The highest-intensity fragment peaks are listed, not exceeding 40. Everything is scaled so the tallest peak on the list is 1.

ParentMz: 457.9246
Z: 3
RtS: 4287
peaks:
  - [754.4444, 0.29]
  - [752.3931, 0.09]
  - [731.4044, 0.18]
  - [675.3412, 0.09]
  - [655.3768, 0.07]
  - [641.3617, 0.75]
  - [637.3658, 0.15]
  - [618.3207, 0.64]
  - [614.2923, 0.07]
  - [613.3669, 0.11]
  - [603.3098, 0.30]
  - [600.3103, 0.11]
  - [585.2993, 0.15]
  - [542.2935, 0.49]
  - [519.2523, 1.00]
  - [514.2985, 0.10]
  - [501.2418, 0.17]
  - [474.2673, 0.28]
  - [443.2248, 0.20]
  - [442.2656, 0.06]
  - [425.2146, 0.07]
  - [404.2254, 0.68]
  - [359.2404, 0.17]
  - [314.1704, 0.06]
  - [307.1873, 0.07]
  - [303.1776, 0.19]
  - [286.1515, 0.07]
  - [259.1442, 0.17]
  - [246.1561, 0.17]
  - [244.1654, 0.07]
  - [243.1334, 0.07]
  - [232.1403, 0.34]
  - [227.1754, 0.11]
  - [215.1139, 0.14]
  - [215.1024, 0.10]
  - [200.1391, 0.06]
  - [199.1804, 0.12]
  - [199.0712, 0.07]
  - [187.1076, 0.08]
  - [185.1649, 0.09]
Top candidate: AGAKDVVIVDTAGR (prob. 99%)
Modified residues: none; Error: +0.1 ppm; Matched intensity: 72%; Bonds covered: 8 of 13; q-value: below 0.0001; From protein: Signal recognition particle protein (ffh, Q8KD87); Protein positions: 180-193; Observed mass: 1370.752 Da; Order not fixed by the main ion series: A1-D5, G13-R14
Assignments: 232.1403 [y2+] | 303.1776 [y3+] | 404.2254 [y4+] | 519.2523 [y5+] | 618.3207 [y6+] | 731.4044 [y7+] | 443.2248 [b5+] | 542.2935 [b6+] | 641.3617 [b7+] | 754.4444 [b8+] | 215.1139 [y2-NH3+] | 286.1515 [y3-NH3+] | 501.2418 [y5-H2O+] | 600.3103 [y6-H2O+] | 425.2146 [b5-H2O+] | 514.2985 [a6+] | 613.3669 [a7+] | 187.1076 [internal-DV-CO] | 200.1391 [internal-AK] | 215.1024 [internal-DV] | 314.1704 [internal-DVV] | 442.2656 [internal-KDVV]

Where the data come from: This sample is of Chlorobaculum tepidum TLS origin. Sample conditions: material: whole cell lysate; time: 20 hours post incubation. Peptides were generated by digestion with trypsin. How were the ions fragmented? By HCD.